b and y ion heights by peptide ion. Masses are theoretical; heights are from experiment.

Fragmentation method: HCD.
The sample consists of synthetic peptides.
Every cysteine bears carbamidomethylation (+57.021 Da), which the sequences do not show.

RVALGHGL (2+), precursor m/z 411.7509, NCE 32
132.102	3	y1
189.123	5	y2
317.693	27	b6(2+)
326.182	6	y3
327.214	3	b3
346.204	16	b7(2+)
383.204	2	y4
440.298	8	b4
497.319	100	b5
567.325	1	y6
634.378	6	b6
691.400	1	b7

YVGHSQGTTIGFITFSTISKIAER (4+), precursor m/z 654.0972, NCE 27
175.119	3	y1
235.141	7	y6(3+)
263.139	3	b2
375.199	2	y3
415.693	1	b8(2+)
455.929	2	y12(3+)
457.219	20	b4
459.274	1	y8(2+)
466.217	5	b9(2+)
488.283	2	y4
502.790	4	y9(2+)
504.952	2	y13(3+)
522.759	2	b10(2+)
551.270	3	b11(2+)
561.654	2	y15(3+)
576.325	13	y10(2+)
616.378	1	y5
624.804	3	b12(2+)
626.848	43	y11(2+)
672.310	2	b6
683.390	29	y12(2+)
703.410	4	y6
729.331	3	b7
756.925	23	y13(2+)
784.417	6	y22(3+)
785.435	100	y14(2+)
816.494	2	y7
817.439	2	y23(3+)
830.379	5	b8
841.977	13	y15(2+)
892.501	7	y16(2+)
917.541	2	y8
931.427	13	b9
971.536	1	y18(2+)
1004.573	5	y9
1044.511	3	b10
1101.532	5	b11
1151.642	2	y10
1248.601	3	b12
1252.690	3	y11

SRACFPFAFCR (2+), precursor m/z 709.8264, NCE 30
175.119	68	y1
244.140	10	b2
315.178	7	b3
475.208	6	b4
482.218	8	y3
553.255	6	y4
622.277	21	b5
797.376	100	y6
937.435	46	b8
944.445	37	y7
1084.503	26	b9
1104.475	21	y8
1175.512	50	y9
1244.534	19	b10

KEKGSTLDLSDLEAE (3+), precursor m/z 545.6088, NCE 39
148.060	100	y1
219.098	43	y2
258.145	4	b2
386.240	4	b3
430.230	17	b8(2+)
443.261	2	b4
486.772	6	b9(2+)
530.293	5	b5
587.801	24	b11(2+)
631.341	5	b6
644.343	2	b12(2+)
744.425	7	b7
859.452	14	b8
972.536	3	b9
1059.568	2	b10
1174.595	12	b11

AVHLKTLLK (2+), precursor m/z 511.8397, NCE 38
147.113	73	y1
171.113	10	b2
260.197	35	y2
308.172	100	b3
373.281	12	y3
382.245	2	b7(2+)
421.256	28	b4
426.787	89	y7(2+)
474.329	29	y4
476.321	9	y8(2+)
549.351	12	b5
602.424	45	y5
650.398	14	b6
715.508	51	y6
763.482	10	b7
852.567	27	y7
876.567	4	b8